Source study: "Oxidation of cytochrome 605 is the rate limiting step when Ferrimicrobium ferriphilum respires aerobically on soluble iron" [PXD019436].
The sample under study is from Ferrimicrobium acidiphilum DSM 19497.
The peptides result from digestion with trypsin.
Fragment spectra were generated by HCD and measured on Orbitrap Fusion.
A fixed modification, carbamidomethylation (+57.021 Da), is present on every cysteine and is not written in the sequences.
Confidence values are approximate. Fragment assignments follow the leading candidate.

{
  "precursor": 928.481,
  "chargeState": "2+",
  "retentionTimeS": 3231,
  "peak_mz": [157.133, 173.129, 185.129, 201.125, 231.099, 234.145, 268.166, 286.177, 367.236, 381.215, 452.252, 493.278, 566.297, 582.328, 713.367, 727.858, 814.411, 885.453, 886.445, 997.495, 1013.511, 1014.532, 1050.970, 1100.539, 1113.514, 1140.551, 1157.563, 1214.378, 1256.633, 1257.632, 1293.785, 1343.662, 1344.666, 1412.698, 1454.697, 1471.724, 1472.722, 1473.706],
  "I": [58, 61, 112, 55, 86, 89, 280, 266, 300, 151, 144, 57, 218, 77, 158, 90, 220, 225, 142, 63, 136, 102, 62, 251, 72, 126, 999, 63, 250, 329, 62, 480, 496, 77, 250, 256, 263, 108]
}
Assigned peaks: 234.145 y(2) +SK, 381.215 y(3) +F, 452.252 y(4) +A, 566.297 y(5) +N, 713.367 y(6) +F, 814.411 y(7) +T, 885.453 y(8) +A, 1013.511 y(9) +Q, 1100.539 y(10) +S, 1157.563 y(11) +G, 1256.633 y(12) +V, 1343.662 y(13) +S, 1471.724 y(14) +Q, 185.129 b(2) +AL, 286.177 b(3) +T, 1454.697 y(14)-NH3, 727.858 y(14)-NH3(2+), 268.166 b(3)-H2O, 367.236 b(4)-H2O, 582.328 b(6)-H2O, 157.133 a(2), 173.129 int TV-CO, 201.125 int TV, 1257.632 y(12) iso1, 1344.666 y(13) iso1, 1472.722 y(14) iso1
Candidate peptides: {"ALTVQSVGSQATFNAFSK": 0.99}
Formula: C82H130N22O27
Calculated mass: 1854.9476 Da
From protein: Foldase protein PrsA (prsA, A0A0D8FUV8)
Location: 110-127
Taxon: Ferrimicrobium acidiphilum
Order not fixed by the main ion series: A1-L2, S17-K18